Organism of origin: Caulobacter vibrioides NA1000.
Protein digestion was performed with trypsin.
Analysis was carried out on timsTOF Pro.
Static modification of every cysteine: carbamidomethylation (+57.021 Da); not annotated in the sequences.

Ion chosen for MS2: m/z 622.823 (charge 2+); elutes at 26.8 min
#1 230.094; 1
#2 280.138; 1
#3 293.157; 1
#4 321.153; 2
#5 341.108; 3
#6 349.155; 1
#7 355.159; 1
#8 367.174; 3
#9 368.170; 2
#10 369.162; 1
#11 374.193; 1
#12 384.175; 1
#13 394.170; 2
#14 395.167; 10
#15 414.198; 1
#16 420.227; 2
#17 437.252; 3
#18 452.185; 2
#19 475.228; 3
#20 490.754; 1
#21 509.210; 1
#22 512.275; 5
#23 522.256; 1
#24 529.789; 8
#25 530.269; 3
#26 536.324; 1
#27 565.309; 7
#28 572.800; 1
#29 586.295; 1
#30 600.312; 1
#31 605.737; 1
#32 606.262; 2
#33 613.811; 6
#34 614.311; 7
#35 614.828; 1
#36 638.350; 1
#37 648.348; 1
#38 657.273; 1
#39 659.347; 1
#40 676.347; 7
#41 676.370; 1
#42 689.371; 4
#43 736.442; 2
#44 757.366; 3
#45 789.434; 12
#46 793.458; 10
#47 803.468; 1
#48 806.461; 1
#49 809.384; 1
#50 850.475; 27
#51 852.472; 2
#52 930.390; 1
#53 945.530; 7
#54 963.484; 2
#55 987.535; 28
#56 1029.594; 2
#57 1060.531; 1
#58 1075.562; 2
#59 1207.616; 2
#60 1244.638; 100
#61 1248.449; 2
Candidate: N[Deamidated]AAHGGISVVYR, probability 0.70; else N[Deamidated]AAHGGLSVVYR, probability 0.30
The I/L forms fit the peaks equally well.
Interpreted peaks (first sequence): 280.14 AAH internal, 321.15 y2-17, 367.17 a4, 395.17 b4, 420.23 y3-17, 437.25 y3, 452.19 b5, 509.21 b6, 529.79 y10^2+, 536.32 y4, 565.31 y11^2+, 613.81 precursor-18^2+, 614.31 precursor-17^2+, 736.44 y6, 793.46 y7, 850.48 y8, 987.54 y9, 1244.64 precursor